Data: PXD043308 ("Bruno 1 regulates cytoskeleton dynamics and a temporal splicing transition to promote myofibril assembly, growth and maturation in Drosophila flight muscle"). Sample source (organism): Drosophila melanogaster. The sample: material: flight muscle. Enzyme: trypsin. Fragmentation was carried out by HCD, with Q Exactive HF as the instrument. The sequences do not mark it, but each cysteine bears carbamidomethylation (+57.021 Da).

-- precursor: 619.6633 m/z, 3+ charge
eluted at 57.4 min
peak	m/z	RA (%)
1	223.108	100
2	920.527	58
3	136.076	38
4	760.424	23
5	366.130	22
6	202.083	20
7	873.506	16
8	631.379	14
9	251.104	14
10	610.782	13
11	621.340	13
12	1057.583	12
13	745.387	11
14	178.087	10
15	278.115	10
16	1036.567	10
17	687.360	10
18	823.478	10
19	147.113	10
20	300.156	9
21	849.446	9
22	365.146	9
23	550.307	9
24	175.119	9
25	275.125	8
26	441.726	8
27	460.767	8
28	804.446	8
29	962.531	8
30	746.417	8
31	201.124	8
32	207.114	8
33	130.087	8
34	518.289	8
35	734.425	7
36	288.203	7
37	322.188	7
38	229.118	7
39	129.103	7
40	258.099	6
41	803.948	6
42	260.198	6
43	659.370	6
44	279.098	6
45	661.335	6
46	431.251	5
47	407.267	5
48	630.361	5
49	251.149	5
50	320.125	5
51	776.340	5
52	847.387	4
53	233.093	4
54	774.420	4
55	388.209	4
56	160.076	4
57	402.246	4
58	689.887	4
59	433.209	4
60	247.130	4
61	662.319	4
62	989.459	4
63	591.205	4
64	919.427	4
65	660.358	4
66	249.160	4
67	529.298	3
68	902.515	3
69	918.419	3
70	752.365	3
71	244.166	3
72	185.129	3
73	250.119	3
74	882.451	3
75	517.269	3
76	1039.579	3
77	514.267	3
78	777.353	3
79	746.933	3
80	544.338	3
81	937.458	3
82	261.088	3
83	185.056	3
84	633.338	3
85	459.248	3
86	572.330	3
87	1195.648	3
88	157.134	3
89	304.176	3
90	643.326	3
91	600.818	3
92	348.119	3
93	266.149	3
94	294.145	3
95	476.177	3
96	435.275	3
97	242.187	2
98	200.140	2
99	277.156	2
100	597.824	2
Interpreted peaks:
129.10: y1-18
130.09: y1-17
136.08: imm Y
147.11: y1
157.13: int. LA-28
185.13: int. LA
201.12: int. DL-28
223.11: a2
229.12: int. DL
233.09: b2-18
242.19: y2-18
247.13: int. HH-28
251.10: b2
251.15: int. IH
260.20: y2
266.15: int. PPA
275.13: int. HH
279.10: int. YD
300.16: int. DLA
322.19: int. AIH
348.12: b3-18
366.13: b3
388.21: int. IHH
407.27: y3
435.28: int. LAIH
459.25: int. AIHH
460.77: y8(2+)
514.27: int. PPATF
529.30: y9(2+)
597.82: y10(2+)
643.33: b12-18(2+)
661.34: int. PPATFF
689.89: y12(2+)
803.95: y14(2+)
804.45: y14(2+) iso1
823.48: y7
902.52: y8-18
920.53: y8
937.46: b8
1039.58: y9-18
1057.58: y9
Peptide matches:
* SYDLAIHHPPATFFLK (prob. 99%)
Modified residues: none; Monoisotopic mass: 1855.9621 Da; Error: +3.2 ppm; Matched intensity: 53%; Cleavages seen: 10 of 15; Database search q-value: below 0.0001; Species: Drosophila melanogaster; Precursor neutral mass: 1855.968 Da; Order taken from the database: S1-Y2, A5-I6, P10-F13